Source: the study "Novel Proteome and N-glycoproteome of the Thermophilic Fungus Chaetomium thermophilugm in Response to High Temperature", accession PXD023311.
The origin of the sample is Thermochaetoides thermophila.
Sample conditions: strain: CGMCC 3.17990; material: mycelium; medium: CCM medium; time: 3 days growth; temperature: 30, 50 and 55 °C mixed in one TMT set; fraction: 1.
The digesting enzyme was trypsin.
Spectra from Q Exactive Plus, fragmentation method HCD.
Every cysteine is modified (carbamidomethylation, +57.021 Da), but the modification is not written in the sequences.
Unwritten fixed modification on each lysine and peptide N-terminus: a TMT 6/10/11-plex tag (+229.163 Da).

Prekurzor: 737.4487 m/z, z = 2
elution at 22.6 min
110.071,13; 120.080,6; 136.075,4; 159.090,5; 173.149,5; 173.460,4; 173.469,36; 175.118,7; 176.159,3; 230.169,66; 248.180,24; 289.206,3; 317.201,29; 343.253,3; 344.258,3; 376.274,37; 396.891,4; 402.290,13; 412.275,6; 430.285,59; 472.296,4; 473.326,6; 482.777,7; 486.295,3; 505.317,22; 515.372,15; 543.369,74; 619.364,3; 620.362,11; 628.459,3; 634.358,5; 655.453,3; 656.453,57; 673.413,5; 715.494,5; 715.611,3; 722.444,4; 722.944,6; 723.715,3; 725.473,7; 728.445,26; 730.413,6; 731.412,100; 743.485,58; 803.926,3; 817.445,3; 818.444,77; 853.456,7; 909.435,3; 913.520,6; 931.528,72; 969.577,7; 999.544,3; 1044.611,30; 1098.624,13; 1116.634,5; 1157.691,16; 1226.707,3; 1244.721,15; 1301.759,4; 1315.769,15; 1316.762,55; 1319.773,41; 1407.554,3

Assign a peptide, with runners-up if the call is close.
SLILSPEEK [near certain, 99%]

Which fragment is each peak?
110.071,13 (?); 120.080,6 (?); 136.075,4 (?); 159.090,5 (?); 173.149,5 (?); 173.460,4 (?); 173.469,36 (?); 175.118,7 (?); 176.159,3 (?); 230.169,66 (tag ion); 248.180,24 (?); 289.206,3 (a1); 317.201,29 (b1); 343.253,3 (?); 344.258,3 (?); 376.274,37 (y1); 396.891,4 (?); 402.290,13 (a2); 412.275,6 (b2-H2O); 430.285,59 (b2); 472.296,4 (?); 473.326,6 (?); 482.777,7 (?); 486.295,3 (?); 505.317,22 (y2); 515.372,15 (a3); 543.369,74 (b3); 619.364,3 (?); 620.362,11 (?); 628.459,3 (a4); 634.358,5 (y3); 655.453,3 (?); 656.453,57 (b4); 673.413,5 (?); 715.494,5 (a5); 715.611,3 (?); 722.444,4 (?); 722.944,6 (?); 723.715,3 (?); 725.473,7 (b5-H2O); 728.445,26 (p-H2O²⁺); 730.413,6 (?); 731.412,100 (y4); 743.485,58 (b5); 803.926,3 (?); 817.445,3 (?); 818.444,77 (y5); 853.456,7 (?); 909.435,3 (?); 913.520,6 (y6-H2O); 931.528,72 (y6); 969.577,7 (b7); 999.544,3 (?); 1044.611,30 (y7); 1098.624,13 (b8); 1116.634,5 (?); 1157.691,16 (y8); 1226.707,3 (?); 1244.721,15 (?); 1301.759,4 (?); 1315.769,15 (?); 1316.762,55 (?); 1319.773,41 (?); 1407.554,3 (?)

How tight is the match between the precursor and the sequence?
The deviation from the calculated m/z of 737.4501 is -1.9 ppm.

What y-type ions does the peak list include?
y1, y2, y3, y4, y5, y6, y7 and y8.

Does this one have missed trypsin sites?
None present.

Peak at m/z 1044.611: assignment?
mz=1044.611; ion=y7; description=the last 7 residues (ILSPEEK), charge 1+